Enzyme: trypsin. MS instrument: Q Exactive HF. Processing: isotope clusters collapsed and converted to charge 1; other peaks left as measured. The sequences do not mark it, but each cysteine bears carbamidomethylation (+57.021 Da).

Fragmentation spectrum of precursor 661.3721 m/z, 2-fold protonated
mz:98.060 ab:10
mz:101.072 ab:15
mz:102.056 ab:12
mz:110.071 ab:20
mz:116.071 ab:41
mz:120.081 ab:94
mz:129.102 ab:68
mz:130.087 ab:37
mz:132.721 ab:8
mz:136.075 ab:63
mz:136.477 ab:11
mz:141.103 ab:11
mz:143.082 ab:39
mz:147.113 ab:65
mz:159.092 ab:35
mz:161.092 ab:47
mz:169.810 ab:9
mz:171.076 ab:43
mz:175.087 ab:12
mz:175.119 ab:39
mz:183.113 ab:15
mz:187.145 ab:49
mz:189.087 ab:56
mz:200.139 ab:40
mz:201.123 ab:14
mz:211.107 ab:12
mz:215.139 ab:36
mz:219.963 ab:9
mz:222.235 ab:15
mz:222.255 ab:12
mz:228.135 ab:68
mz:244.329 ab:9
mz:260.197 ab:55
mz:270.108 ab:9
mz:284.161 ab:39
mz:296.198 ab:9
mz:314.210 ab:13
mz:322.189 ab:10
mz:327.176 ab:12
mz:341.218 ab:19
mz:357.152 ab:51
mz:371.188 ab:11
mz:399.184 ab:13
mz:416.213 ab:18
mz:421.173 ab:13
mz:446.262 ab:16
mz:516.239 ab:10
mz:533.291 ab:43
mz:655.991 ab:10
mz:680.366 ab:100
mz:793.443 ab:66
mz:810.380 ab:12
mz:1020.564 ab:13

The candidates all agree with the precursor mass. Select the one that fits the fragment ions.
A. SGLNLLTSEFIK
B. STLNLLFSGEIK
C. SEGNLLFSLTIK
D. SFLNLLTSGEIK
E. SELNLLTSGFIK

STLNLLFSGEIK, listed as B.

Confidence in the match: very strong
Assigned peaks: 102.056 Imm-E, 120.081 Imm-F, 129.102 y1-H2O, 130.087 y1-NH3, 147.113 y1, 161.092 a2, 171.076 b2-H2O, 187.145 int(TL-CO), 189.087 b2, 200.139 int(LN-CO), 215.139 int(TL), 228.135 int(LN), 260.197 y2, 284.161 b3-H2O, 341.218 int(LNL), 399.184 b4-NH3, 416.213 b4, 421.173 int(FSGE), 446.262 y4, 533.291 y5, 680.366 y6, 793.443 y7, 1020.564 y9